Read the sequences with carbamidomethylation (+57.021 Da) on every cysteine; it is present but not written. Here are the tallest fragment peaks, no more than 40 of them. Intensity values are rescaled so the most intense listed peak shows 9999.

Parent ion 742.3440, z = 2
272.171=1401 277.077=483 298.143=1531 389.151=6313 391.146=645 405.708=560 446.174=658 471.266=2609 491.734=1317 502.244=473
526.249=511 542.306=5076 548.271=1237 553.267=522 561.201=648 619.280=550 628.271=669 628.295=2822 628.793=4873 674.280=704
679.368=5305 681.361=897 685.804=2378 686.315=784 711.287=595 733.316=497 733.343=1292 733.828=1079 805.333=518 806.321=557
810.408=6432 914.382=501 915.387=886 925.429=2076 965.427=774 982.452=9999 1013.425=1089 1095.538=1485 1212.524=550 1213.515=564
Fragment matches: 272.171 [y2], 471.266 [y4], 542.306 [y5], 679.368 [y6], 810.408 [y7], 405.708 [y7^2+], 925.429 [y8], 982.452 [y9], 491.734 [y9^2+], 1095.538 [y10], 548.271 [y10^2+], 628.295 [y11^2+], 685.804 [y12^2+], 389.151 [b3], 674.280 [b6], 805.333 [b7], 1013.425 [b9], 1212.524 [b11], 965.427 [y9-NH3], 619.280 [y11-H2O^2+], 733.343 [p-H2O^2+], 733.828 [p-NH3^2+], 446.174 [internal-DCLG]
Peptide matches:
  LDCLGDMHAAQPR | firm
Mods: only the fixed ones
Elemental formula: C60H98N20O20S2
Intensity explained: 78%
Residues whose order the peaks leave open: A10-Q11, P12-R13

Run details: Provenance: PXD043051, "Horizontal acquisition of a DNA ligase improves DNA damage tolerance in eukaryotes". Organism(s): Adineta vaga. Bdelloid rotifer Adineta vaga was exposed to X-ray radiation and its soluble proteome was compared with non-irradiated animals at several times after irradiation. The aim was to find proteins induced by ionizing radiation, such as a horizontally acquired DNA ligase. Recorded for this sample: material: whole animal soluble protein extract. Enzymatic digestion was performed using trypsin. The data come from timsTOF Pro.